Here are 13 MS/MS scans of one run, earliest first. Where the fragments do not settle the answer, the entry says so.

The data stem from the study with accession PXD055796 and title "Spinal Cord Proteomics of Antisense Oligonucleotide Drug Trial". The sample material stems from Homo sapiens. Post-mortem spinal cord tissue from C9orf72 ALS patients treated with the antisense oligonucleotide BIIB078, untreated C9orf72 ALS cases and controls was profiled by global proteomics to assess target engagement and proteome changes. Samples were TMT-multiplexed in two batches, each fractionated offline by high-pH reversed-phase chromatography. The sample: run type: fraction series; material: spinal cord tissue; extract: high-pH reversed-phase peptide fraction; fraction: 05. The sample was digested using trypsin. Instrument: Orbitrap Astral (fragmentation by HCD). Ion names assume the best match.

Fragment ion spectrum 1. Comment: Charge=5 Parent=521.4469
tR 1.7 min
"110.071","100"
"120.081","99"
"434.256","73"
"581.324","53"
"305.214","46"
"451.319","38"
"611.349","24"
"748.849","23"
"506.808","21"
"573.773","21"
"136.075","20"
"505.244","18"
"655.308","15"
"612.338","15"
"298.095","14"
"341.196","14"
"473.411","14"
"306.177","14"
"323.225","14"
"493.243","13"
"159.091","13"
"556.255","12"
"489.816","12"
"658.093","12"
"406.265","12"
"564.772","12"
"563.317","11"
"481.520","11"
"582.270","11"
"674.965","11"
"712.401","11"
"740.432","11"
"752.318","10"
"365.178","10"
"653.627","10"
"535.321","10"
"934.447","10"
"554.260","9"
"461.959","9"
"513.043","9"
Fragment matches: {"y1+ +K[+304.2071]": 451.319, "y2+ +C[+57.0215]": 611.349, "y2++": 306.177, "y3+ +T": 712.401, "y5++ +C[+57.0215]H": 505.244, "y6++ +H": 573.773, "y7++ +Y": 655.308, "b1+ +[+304.2071]-E": 434.256, "b2+ +F": 581.324, "b6++": 554.260, "y6-H2O++": 564.772, "b2-H2O+": 563.317, "a1+": 406.265, "int HC[+57.0215]": 298.095, "imm(H)": 110.071, "imm(F)": 120.081, "imm(Y)": 136.075, "imm(W)": 159.091, "tag ion": 305.214}
Peptide call: [+304.2071]-EFM[+15.9949]NQHWYHC[+57.0215]HTC[+57.0215]K[+304.2071] with an M+1 precursor (0.90)

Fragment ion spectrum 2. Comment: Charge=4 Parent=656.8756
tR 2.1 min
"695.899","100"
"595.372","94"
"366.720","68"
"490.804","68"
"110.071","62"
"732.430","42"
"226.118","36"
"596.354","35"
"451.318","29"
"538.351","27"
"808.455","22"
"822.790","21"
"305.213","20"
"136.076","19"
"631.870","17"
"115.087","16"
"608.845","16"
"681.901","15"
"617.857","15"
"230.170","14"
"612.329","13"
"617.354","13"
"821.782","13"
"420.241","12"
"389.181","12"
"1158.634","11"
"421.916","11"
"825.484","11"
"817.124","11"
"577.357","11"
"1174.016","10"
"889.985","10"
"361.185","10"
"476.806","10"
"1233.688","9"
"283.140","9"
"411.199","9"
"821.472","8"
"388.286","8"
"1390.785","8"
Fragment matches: {"y1+ +K[+304.2071]": 451.318, "y2+ +S": 538.351, "y3+ +G": 595.372, "y4+ +H": 732.430, "y4++": 366.720, "y8+": 1233.688, "y8++": 617.354, "b1+ +[+304.2071]-D": 420.241, "b3++ +K[+304.2071]Q": 490.804, "b5++ +PN": 596.354, "b6++ +A": 631.870, "b7+ +Q": 1390.785, "b7++": 695.899, "b9++ +PQ": 808.455, "b10++ +Y": 889.985, "y3-H2O+": 577.357, "int QP": 226.118, "int PNA": 283.140, "int PQY": 389.181, "int QPNA": 411.199, "imm(H)": 110.071, "imm(Y)": 136.076, "tag ion": 305.213, "y8++ M+1": 617.857}
Peptide call: [+304.2071]-DK[+304.2071]QPNAQPQYLHGSK[+304.2071] with an M+1 precursor (0.99)

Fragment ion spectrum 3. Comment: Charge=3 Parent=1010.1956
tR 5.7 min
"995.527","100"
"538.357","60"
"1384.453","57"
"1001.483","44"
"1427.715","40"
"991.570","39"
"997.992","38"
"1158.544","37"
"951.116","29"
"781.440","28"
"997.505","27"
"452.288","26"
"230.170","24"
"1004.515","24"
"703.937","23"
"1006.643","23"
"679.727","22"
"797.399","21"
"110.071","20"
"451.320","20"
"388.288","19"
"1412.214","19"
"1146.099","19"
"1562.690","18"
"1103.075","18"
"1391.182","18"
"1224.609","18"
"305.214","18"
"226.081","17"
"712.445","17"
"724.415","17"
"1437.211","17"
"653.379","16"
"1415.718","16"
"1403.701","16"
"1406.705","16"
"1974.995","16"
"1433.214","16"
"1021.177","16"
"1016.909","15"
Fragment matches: {"y1+ +K[+304.2071]": 451.320, "y2+ +S": 538.357, "y3+ +D": 653.379, "y4+ +A": 724.415, "y5+ +G": 781.440, "y7+ +PI": 991.570, "y8++ +K[+304.2071]": 712.445, "b1+ +[+304.2071]-F": 452.288, "b7+": 1158.544, "y8-NH3++": 703.937, "tag ion": 305.214}
Peptide call: [+304.2071]-FC[+57.0215]AN[+0.9840]TC[+57.0215]VEC[+57.0215]RK[+304.2071]PIGADSK[+304.2071] with an M+2 precursor (0.70); alternatively [+304.2071]-FC[+57.0215]ANTC[+57.0215]VEC[+57.0215]RK[+304.2071]PIGADSK[+304.2071] with an M+3 precursor (0.20)
A deamidated peptide is hard to tell from a heavier isotope of the unmodified one.

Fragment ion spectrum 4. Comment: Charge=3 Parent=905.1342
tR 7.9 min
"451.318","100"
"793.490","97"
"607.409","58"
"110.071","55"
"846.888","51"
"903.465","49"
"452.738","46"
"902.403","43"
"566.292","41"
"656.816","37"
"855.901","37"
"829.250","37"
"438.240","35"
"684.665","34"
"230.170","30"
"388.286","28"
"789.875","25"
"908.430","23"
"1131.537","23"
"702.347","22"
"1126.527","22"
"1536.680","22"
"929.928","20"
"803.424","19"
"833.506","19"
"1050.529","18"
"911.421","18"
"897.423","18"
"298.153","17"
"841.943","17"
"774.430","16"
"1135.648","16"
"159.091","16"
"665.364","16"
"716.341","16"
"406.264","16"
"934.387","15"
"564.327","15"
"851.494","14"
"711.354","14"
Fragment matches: {"y1+ +K[+304.2071]": 451.318, "y3+ +GV": 607.409, "y4+ +W": 793.490, "y7+ +DQV": 1135.648, "b1+ +[+304.2071]-T": 406.264, "b2+ +C[+57.0215]": 566.292, "b3+ +V": 665.364, "b5+ +HT": 903.465, "b6+ +F": 1050.529, "b8++ +FD": 656.816, "b11++ +HQD": 846.888, "b16++": 1131.537, "b9-H2O++": 716.341, "b12-NH3++": 902.403, "imm(H)": 110.071, "imm(W)": 159.091}
Peptide call: [+304.2071]-TC[+57.0215]VHTFFDHQDQVWGVK[+304.2071] with an M+1 precursor (0.99)

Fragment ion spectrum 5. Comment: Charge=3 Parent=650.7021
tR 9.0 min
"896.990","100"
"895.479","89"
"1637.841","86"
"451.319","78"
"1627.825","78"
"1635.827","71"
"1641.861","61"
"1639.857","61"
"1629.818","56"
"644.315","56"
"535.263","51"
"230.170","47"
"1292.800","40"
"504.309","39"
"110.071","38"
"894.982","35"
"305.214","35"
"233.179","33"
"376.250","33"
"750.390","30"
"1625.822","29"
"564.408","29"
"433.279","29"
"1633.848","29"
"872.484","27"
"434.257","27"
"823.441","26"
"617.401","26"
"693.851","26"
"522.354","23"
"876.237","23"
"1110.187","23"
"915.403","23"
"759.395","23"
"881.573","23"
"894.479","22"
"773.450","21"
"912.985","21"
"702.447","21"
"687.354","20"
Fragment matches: {"y1+ +K[+304.2071]": 451.319, "y2+ +L": 564.408, "y5+ +AFV": 881.573, "b1+ +[+304.2071]-A": 376.250, "b2+ +G": 433.279, "b3+ +A": 504.309, "b4+ +L": 617.401, "tag ion": 305.214}
Peptide call: [+304.2071]-AGALNSNDAFVLK[+304.2071] and a sodium ion in place of a proton (+21.982 Da), position not fixed by the fragments (0.90)

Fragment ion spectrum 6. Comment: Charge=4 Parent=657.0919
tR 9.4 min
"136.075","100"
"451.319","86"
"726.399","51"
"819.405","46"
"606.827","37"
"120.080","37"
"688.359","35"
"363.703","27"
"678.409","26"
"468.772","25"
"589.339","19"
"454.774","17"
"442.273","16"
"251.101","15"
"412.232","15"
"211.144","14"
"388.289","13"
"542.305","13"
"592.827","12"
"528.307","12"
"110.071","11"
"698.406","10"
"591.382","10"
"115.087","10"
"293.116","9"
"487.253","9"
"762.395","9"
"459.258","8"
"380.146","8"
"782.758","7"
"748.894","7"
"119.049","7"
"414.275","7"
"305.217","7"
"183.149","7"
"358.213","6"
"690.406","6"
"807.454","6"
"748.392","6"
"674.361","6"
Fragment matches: {"y1+ +K[+304.2071]": 451.319, "b1+ +[+304.2071]-H": 442.273, "b2+ +F": 589.339, "b3+ +H": 726.399, "b3++": 363.703, "b4++ +P": 412.232, "b5++ +L": 468.772, "b6++ +F": 542.305, "b7++ +E": 606.827, "b8++ +Y": 688.359, "b10++ +FD": 819.405, "a1+": 414.275, "a3+": 698.406, "int PL-CO": 183.149, "int PL": 211.144, "int PLF": 358.213, "int YES": 380.146, "int PLFE": 487.253, "imm(H)": 110.071, "imm(F)": 120.080, "imm(Y)": 136.075}
Peptide call: [+304.2071]-HFHPLFEYFDYESRK[+304.2071] with an M+2 precursor (0.90)

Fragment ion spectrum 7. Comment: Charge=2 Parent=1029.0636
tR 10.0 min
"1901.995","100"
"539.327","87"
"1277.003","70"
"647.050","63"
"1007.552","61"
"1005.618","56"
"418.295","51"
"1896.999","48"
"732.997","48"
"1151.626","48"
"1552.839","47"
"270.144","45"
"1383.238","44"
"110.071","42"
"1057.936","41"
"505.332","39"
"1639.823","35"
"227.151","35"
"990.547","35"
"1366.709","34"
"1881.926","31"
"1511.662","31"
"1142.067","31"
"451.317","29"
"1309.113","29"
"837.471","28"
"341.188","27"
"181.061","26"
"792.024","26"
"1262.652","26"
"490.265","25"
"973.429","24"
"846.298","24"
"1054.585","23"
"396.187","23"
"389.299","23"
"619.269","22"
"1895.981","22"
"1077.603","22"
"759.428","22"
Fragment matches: {"y5+": 539.327, "b1+ +[+304.2071]-L": 418.295, "b2+ +S": 505.332}
Peptide call: [+304.2071]-LSWSQLGGSPAEPIPGR with an M+1 precursor (0.55)

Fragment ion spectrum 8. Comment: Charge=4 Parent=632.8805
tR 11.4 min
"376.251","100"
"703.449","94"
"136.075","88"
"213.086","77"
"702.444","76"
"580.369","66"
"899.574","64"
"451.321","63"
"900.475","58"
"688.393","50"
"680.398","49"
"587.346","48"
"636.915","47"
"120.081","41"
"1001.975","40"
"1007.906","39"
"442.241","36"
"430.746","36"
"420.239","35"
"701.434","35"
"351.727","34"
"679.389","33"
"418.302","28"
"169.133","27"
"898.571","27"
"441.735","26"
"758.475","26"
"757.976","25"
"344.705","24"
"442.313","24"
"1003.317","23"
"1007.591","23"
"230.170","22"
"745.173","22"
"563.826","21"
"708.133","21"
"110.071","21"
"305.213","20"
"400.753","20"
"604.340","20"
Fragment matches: {"y1+ +K[+304.2071]": 451.321, "y2++ +K[+304.2071]": 442.313, "y4++ +EF": 580.369, "y5++ +I": 636.915, "y6++ +E": 701.434, "y7++ +L": 757.976, "b1+ +[+304.2071]-A": 376.251, "b3+ +PN": 587.346, "b4+ +T": 688.393, "b6+ +PD": 900.475, "imm(F)": 120.081, "tag ion": 305.213, "y7++ M+1": 758.475}
Peptide call: [+304.2071]-APNTPDILEIEFK[+304.2071]K[+304.2071] with an M+1 precursor (0.99)

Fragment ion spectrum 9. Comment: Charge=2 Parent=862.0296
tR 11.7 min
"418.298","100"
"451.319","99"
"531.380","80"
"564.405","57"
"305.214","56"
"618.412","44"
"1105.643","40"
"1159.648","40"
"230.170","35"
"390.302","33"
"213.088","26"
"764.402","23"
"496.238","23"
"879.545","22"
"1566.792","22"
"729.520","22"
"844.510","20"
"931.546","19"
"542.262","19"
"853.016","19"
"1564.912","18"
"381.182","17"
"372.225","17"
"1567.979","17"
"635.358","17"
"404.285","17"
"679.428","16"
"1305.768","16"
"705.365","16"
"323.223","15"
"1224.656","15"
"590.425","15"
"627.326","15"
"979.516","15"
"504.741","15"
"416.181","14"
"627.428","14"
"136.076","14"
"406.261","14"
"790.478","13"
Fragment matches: {"y1+ +K[+304.2071]": 451.319, "y2+ +I": 564.405, "y3+ +D": 679.428, "y5+ +SL": 879.545, "y7+ +PE": 1105.643, "y9+ +LS": 1305.768, "b1+ +[+304.2071]-L": 418.298, "b2+ +L": 531.380, "b3+ +S": 618.412, "b5+ +PE": 844.510, "b6+ +S": 931.546, "b8+ +LD": 1159.648, "a1+": 390.302, "a3+": 590.425, "p-H2O++": 853.016, "tag ion": 305.214}
Peptide call: [+304.2071]-LLSPESLDIK[+304.2071] (0.99)

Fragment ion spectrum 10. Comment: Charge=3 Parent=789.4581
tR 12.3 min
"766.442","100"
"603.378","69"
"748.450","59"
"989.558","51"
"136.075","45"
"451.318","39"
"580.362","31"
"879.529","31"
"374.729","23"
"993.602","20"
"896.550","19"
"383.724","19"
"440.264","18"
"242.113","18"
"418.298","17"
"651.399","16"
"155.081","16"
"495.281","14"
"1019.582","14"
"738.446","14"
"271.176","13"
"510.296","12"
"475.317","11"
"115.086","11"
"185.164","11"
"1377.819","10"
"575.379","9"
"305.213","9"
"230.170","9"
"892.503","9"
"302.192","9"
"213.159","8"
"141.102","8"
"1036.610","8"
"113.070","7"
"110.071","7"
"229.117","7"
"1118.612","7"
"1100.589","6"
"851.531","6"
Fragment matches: {"y1+ +K[+304.2071]": 451.318, "y2+ +E": 580.362, "y3+ +A": 651.399, "y4+ +P": 748.450, "y4++": 374.729, "y6+ +GS": 892.503, "y7+ +P": 989.558, "y7++": 495.281, "b1+ +[+304.2071]-L": 418.298, "b2+ +G": 475.317, "b3+ +Q": 603.378, "b4+ +Y": 766.442, "b5+ +I": 879.529, "b6+ +R[+0.9840]": 1036.610, "b9+ +LVE": 1377.819, "y8-H2O+": 1100.589, "b6-NH3+": 1019.582, "b6-NH3++": 510.296, "a3+": 575.379, "a4+": 738.446, "a5+": 851.531, "int PG": 155.081, "int LV-CO": 185.164, "int LV": 213.159, "int VE": 229.117, "int PGS": 242.113, "int IR[+0.9840]": 271.176, "imm(Y)": 136.075, "tag ion": 305.213}
Peptide call: [+304.2071]-LGQYIR[+0.9840]LVEPGSPAEK[+304.2071] (0.90)

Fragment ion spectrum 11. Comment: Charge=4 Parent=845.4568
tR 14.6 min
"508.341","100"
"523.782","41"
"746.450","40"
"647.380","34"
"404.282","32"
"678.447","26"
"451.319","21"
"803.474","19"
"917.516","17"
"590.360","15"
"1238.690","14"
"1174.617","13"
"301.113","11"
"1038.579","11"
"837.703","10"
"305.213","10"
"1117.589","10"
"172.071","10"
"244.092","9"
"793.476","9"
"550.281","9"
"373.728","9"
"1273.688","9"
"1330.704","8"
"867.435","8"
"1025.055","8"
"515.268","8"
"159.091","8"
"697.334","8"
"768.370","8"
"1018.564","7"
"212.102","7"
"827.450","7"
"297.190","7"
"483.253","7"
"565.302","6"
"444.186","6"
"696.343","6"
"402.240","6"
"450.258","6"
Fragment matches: {"y1+ +K[+304.2071]": 451.319, "y2+ +G": 508.341, "y4+ +GI": 678.447, "y5+ +D": 793.476, "y8+ +GST": 1038.579, "y10+ +VT": 1238.690, "b1+ +[+304.2071]-V": 404.282, "b2+ +W": 590.360, "b3+ +G": 647.380, "b4+ +V": 746.450, "b5+ +G": 803.474, "b6+ +N": 917.516, "b8+ +EA": 1117.589, "b9+ +G": 1174.617, "b10+ +V": 1273.688, "b11+ +G": 1330.704, "int GN": 172.071, "int GPG": 212.102, "int NE": 244.092, "int GNE": 301.113, "int GEWA": 444.186, "imm(W)": 159.091, "tag ion": 305.213}
Peptide call: [+304.2071]-VWGVGNEAGVGPGLGEWAVVTGSTDGIGK[+304.2071] with an M+1 precursor (0.99)

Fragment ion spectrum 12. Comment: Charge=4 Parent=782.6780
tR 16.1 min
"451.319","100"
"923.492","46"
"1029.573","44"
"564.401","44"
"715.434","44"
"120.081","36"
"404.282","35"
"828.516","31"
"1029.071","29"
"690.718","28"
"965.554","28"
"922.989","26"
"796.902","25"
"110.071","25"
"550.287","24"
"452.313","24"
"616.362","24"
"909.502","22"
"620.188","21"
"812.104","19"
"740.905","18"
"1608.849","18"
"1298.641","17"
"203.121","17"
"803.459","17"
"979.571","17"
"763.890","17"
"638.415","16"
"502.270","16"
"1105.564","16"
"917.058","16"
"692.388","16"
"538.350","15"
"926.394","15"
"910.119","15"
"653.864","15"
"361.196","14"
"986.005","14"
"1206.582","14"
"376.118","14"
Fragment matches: {"y1+ +K[+304.2071]": 451.319, "y2+ +L": 564.401, "b1+ +[+304.2071]-V": 404.282, "b3+ +PD": 616.362, "b4+ +V": 715.434, "b5+ +L": 828.516, "b11+": 1608.849, "b13++ +HV": 922.989, "b15++ +IV": 1029.071, "int MED": 376.118, "imm(H)": 110.071, "imm(F)": 120.081, "b13++ M+1": 923.492, "b15++ M+1": 1029.573}
Peptide call: [+304.2071]-VPDVLFYDNIQHVIVMEDMLK[+304.2071] with an M+1 precursor (0.90)

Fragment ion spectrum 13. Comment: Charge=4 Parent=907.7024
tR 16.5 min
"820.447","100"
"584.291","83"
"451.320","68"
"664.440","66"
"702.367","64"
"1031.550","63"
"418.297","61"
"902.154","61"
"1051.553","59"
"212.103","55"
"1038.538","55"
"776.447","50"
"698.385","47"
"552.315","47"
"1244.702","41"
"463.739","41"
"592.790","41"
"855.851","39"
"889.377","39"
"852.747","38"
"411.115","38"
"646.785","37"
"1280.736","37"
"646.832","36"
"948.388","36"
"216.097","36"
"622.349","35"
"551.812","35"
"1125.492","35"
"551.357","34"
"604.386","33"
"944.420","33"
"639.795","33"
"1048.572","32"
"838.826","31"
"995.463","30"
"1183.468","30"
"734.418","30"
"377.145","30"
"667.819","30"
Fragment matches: {"y1+ +K[+304.2071]": 451.320, "y3+ +C[+57.0215]S": 698.385, "y5++ +NN": 463.739, "b1+ +[+304.2071]-L": 418.297, "b2+ +W": 604.386, "b4+ +ES": 820.447, "b6+ +PN": 1031.550, "int PNVLC[+57.0215]": 584.291}
Peptide call: [+304.2071]-LWESPNVLC[+57.0215]LVYDVTNEESFNNC[+57.0215]SK[+304.2071] with an M+2 precursor (0.90)